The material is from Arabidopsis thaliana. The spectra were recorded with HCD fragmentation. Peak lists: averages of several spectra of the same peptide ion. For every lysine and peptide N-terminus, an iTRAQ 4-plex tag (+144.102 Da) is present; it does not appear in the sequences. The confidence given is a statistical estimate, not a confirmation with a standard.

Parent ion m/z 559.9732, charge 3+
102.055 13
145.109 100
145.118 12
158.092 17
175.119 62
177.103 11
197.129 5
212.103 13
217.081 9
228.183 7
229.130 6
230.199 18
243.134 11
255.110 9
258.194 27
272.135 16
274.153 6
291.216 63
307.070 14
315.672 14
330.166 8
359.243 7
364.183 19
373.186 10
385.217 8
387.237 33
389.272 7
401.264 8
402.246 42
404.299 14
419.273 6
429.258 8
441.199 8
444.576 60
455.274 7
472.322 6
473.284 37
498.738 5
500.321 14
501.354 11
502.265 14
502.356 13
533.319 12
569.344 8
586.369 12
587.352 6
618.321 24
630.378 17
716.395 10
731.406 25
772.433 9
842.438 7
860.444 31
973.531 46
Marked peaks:
102.06 → imm. E
145.11 → cleaved tag
230.20 → a1
258.19 → b1
291.22 → y1
359.24 → b2
401.26 → y2-H2O
402.25 → y2-NH3
419.27 → y2
455.27 → b3-H2O
473.28 → b3
533.32 → y3
569.34 → b4-NH3
586.37 → b4
772.43 → b6
Possible identities:
1. LTNIEGFEPNQK 99%
Explained intensity: 37%
Bond coverage: 8 of 11
Protein match: Large ribosomal subunit protein uL3c (RPL3A, Q9SKX4)
Location: 139-150